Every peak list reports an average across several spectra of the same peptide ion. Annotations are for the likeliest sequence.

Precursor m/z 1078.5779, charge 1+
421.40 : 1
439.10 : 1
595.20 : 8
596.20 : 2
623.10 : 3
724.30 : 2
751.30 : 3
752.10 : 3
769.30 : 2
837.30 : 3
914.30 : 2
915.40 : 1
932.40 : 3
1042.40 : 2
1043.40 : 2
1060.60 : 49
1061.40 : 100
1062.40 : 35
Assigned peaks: 595.20 -> y5; 724.30 -> y6; 837.30 -> y7; 751.30 -> b7-H2O; 1060.60 -> parent-H2O; 1061.40 -> parent-NH3; 596.20 -> y5 iso1
Possible identities:
1) QILEGVEYK: 99%
Mods: none; Elemental formula: C49H79N11O16; Theoretical neutral mass: 1077.5706 Da; Bond coverage: 3 of 8; Source protein: HTH-type transcriptional regulator KdgR (kdgR, P76268); Protein's organism: Escherichia coli; Order not shown by the fragments: Q1-I2, G5-K9

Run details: The biological source of the sample is Escherichia coli. The peptide ions were fragmented by CID. MS2 resolution: low (0.5 m/z tolerance).